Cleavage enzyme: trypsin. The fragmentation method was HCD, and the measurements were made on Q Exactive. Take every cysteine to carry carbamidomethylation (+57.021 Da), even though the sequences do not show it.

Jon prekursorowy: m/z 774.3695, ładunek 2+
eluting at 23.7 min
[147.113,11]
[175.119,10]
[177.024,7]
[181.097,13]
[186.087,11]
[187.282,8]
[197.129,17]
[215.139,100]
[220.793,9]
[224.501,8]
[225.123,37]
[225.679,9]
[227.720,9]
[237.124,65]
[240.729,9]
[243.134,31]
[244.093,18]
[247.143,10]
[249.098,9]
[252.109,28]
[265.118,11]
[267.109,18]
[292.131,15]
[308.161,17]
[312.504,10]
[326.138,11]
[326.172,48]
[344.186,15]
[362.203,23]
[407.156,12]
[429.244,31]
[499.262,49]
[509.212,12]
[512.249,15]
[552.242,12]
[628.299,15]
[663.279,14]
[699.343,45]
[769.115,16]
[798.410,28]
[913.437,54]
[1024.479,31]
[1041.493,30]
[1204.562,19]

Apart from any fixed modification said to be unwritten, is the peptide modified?
No, none to report.

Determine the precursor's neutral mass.
Neutral mass: 1546.724 Da; formula: (m/z − 1.00728) × 2.

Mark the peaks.
147.113 (y1), 362.203 (y3), 499.262 (y4), 628.299 (y5), 699.343 (y6), 798.410 (y7), 913.437 (y8), 1041.493 (y9), 1204.562 (y10), 243.134 (b2), 344.186 (b3), 1024.479 (y9-NH3), 512.249 (y9-H2O++), 225.123 (b2-H2O), 326.172 (b3-H2O), 215.139 (a2), 237.124 (TY-CO internal), 244.093 (QD internal), 249.098 (EH-H2O internal), 252.109 (HN internal), 265.118 (TY internal), 267.109 (EH internal), 292.131 (YQ internal), 407.156 (YQD internal)

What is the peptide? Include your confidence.
  ELTYQDVAEHNTK	99%